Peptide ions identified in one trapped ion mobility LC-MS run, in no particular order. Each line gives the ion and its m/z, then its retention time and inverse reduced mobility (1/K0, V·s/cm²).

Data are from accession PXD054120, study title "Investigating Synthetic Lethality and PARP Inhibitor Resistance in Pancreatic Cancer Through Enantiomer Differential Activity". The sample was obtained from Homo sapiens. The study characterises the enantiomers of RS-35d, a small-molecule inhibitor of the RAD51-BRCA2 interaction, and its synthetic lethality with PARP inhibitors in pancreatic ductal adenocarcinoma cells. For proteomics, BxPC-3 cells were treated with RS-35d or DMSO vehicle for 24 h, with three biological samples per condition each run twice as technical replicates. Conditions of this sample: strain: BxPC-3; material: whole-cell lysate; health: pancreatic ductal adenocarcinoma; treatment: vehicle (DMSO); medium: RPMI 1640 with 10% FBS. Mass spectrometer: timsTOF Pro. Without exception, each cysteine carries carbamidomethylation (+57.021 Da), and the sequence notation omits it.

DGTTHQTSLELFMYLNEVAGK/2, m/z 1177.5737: 50.5 min, 1/K0 1.220
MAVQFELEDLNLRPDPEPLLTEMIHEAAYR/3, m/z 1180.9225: 56.4 min, 1/K0 1.156
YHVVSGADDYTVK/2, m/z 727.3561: 20.4 min, 1/K0 0.939
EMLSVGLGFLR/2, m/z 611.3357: 47.8 min, 1/K0 0.902
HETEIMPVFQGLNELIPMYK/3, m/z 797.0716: 55.3 min, 1/K0 0.908
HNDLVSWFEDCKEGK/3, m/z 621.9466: 35.0 min, 1/K0 0.871
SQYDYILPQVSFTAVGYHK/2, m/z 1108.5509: 43.6 min, 1/K0 1.201
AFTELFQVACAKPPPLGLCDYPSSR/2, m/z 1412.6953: 47.0 min, 1/K0 1.362
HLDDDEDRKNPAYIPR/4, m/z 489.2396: 16.9 min, 1/K0 0.804
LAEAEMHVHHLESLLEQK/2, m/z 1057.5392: 31.2 min, 1/K0 1.219
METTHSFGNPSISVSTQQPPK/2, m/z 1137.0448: 26.0 min, 1/K0 1.169
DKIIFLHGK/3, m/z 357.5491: 20.3 min, 1/K0 0.683
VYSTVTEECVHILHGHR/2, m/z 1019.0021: 22.0 min, 1/K0 1.184
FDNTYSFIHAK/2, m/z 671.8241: 27.0 min, 1/K0 0.961
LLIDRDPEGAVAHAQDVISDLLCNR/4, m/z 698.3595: 50.7 min, 1/K0 0.913
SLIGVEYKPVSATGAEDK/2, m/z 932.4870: 28.3 min, 1/K0 1.116